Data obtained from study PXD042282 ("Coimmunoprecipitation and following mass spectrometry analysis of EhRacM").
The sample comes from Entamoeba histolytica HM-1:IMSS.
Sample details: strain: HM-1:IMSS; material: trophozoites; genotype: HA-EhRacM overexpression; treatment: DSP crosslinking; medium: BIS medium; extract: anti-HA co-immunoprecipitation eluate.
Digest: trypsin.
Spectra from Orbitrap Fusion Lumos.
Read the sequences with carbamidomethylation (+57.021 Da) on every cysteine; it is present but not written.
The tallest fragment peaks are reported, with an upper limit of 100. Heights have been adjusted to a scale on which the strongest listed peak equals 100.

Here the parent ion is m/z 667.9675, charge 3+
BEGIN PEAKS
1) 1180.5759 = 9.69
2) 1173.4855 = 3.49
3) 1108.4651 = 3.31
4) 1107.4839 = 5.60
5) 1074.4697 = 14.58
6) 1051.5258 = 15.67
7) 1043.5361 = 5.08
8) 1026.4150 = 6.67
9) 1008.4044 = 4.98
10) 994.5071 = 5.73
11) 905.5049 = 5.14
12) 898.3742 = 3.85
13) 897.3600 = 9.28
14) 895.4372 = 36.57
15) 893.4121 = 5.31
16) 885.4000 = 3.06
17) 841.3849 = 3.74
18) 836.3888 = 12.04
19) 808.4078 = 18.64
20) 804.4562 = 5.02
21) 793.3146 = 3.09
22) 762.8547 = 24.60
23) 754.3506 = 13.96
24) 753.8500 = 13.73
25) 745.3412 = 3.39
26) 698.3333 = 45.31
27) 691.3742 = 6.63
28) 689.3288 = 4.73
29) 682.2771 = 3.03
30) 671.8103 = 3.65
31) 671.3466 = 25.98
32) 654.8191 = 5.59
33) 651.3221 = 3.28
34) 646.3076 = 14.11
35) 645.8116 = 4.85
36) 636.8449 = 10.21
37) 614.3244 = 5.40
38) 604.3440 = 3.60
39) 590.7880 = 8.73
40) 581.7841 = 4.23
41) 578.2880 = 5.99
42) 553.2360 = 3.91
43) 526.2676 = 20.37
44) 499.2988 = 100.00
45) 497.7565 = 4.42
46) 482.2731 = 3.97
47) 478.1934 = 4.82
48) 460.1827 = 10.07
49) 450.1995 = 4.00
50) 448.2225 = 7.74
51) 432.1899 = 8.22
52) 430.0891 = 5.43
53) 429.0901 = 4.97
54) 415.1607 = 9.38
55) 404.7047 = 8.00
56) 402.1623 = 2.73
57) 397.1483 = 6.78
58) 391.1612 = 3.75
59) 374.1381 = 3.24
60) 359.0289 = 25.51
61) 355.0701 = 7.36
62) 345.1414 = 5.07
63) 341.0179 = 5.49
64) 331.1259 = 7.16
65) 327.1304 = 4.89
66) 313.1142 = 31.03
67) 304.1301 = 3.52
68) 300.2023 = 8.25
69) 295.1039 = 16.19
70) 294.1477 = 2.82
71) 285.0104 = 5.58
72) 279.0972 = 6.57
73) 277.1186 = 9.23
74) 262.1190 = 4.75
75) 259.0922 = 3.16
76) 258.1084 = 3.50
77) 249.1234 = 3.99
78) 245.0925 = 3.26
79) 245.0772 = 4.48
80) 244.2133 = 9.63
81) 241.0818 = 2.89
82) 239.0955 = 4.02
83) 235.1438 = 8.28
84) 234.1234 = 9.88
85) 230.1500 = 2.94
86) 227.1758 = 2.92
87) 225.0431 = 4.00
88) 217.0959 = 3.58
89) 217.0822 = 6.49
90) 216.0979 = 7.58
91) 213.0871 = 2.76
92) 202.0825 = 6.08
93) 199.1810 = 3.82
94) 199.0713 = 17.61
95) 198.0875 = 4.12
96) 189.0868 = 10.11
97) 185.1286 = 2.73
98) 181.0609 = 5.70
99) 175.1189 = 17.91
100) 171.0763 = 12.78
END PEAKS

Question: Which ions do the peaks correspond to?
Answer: 175.1189 is y1 +R | 499.2988 is y4 +PNI | 614.3244 is y5 +D | 671.3466 is y6 +G | 808.4078 is y7 +H | 404.7047 is y7(2+) | 895.4372 is y8 +S | 448.2225 is y8(2+) | 994.5071 is y9 +V | 497.7565 is y9(2+) | 1051.5258 is y10 +G | 526.2676 is y10(2+) | 1180.5759 is y11 +E | 590.7880 is y11(2+) | 654.8191 is y12(2+) +Q | 698.3333 is y13(2+) +S | 762.8547 is y14(2+) +E | 836.3888 is y15(2+) +F | 893.4121 is y16(2+) +N | 217.0822 is b2 +ES | 331.1259 is b3 +N | 478.1934 is b4 +F | 482.2731 is y4-17 | 581.7841 is y11-18(2+) | 645.8116 is y12-18(2+) | 646.3076 is y12-17(2+) | 689.3288 is y13-18(2+) | 753.8500 is y14-18(2+) | 199.0713 is b2-18 | 313.1142 is b3-18 | 460.1827 is b4-18 | 189.0868 is a2 | 450.1995 is a4 | 198.0875 is SQ-18 internal | 202.0825 is SN internal | 213.0871 is DP internal | 216.0979 is SQ internal | 234.1234 is NF-28 internal | 249.1234 is FE-28 internal | 258.1084 is QE internal | 262.1190 is NF internal | 277.1186 is FE internal | 327.1304 is DPN internal | 345.1414 is ESQ internal | 391.1612 is NFE internal | 397.1483 is SHGD internal | 402.1623 is SQEG internal | 754.3506 is y14-18(2+) isotope

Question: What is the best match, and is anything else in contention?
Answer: ESNFESQEGVSHGDPNIR, probability 99%

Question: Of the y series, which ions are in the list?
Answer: y1, y4, y5, y6, y7, y8, y9, y10, y11, y12, y13, y14, y15 and y16.

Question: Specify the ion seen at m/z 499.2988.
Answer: The peak at m/z 499.2988 comes from y4, that is, the last 4 residues (PNIR), charge 1+.

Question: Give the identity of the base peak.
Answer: The ion at m/z 499.2988 is y4, corresponding to the last 4 residues (PNIR), charge 1+.